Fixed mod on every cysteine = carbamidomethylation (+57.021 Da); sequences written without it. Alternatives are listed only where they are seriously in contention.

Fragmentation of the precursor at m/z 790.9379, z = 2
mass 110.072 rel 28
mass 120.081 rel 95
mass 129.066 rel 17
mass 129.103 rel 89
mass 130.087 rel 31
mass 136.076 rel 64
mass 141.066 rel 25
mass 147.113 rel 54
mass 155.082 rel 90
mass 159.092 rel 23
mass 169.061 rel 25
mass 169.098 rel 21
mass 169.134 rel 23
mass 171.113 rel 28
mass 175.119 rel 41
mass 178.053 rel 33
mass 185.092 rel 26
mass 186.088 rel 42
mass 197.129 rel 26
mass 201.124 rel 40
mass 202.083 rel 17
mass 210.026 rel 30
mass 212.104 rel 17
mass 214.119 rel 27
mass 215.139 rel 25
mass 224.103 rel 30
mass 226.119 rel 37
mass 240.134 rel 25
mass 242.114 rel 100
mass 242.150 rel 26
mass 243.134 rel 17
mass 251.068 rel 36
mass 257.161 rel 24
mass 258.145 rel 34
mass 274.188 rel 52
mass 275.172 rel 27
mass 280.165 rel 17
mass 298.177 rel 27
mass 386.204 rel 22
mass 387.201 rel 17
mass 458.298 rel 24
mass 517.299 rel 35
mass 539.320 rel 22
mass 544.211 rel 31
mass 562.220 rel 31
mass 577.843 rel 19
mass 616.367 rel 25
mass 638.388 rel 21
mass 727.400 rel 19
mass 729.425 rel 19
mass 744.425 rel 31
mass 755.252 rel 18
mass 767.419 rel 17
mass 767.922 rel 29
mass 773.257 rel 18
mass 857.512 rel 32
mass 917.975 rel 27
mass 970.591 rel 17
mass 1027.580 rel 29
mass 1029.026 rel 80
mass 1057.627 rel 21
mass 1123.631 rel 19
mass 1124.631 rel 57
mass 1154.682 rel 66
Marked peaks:
129.10  y1-H2O
130.09  y1-NH3
147.11  y1
169.06  b2-NH3
186.09  b2
224.10  PGS-H2O internal
242.11  PGS internal
257.16  y2-H2O
258.15  y2-NH3
275.17  y2
280.17  PSL-H2O internal
298.18  PSL internal
386.20  y3-H2O
517.30  y4
539.32  PSLIQ internal
577.84  y10^2+
616.37  y5
638.39  PSLIQV internal
727.40  y6-NH3
744.43  y6
857.51  y7
970.59  y8
1057.63  y9
1154.68  y10
ID: ANPGSPSLIQVLEQK (99%)
Backbone bonds with an ion: 10 of 14

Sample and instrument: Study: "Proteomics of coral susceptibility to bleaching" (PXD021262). Peptides were generated by digestion with trypsin. MS/MS on Q Exactive, fragmentation by HCD.